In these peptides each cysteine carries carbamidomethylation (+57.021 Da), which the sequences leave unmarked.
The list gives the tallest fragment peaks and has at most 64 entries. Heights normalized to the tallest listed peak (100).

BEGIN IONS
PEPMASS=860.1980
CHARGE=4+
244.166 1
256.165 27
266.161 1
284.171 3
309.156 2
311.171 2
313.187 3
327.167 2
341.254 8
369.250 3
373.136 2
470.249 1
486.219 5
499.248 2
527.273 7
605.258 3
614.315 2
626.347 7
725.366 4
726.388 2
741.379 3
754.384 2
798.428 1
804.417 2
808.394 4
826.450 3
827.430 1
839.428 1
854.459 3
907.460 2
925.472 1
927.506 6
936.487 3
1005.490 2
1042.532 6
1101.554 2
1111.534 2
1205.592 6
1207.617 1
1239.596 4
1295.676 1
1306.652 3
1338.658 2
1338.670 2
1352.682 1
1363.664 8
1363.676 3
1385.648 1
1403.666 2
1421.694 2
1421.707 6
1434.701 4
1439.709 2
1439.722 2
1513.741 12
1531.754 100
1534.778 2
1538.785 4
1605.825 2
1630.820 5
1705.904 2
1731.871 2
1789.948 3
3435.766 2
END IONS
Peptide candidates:
- IAAIGGEELKPQGSQQVTVPAGTYDTTVVGWHK - 99%
Modifications: none | Intensity explained: 73% | Organism: Nitrososphaera viennensis
Fragment ions: 256.165: b(3)+, 266.161: y(2)-H2O+, 284.171: y(2)+, 313.187: AAIG internal, 327.167: PAGT internal, 341.254: a(4)+, 369.250: b(4)+, 373.136: GGEE internal, 470.249: y(3)+, 527.273: y(4)+, 605.258: PAGTYD internal, 725.366: y(20)+++, 741.379: b(8)+, 804.417: b(16)++, 826.450: y(7)+, 854.459: b(9)+, 907.460: y(17)-NH3++, 927.506: y(8)+, 1042.532: y(9)+, 1205.592: y(10)+, 1306.652: y(11)+, 1363.664: y(12)+, 1434.701: y(13)+, 1513.741: y(14)-H2O+, 1531.754: y(14)+, 1630.820: y(15)+, 1731.871: y(16)+, 1789.948: b(18)-H2O+

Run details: The sample originates from Nitrososphaera viennensis EN76. Sample details: strain: EN76; material: cells; treatment: copper limitation (TETA chelator); time: 13 days; extract: TRIzol protein extract. The peptides come from proteins digested with trypsin. The measurements were made on Q Exactive Plus. The peak lists were processed by MaxQuant, which moves fragments of known charge to their 1+ m/z.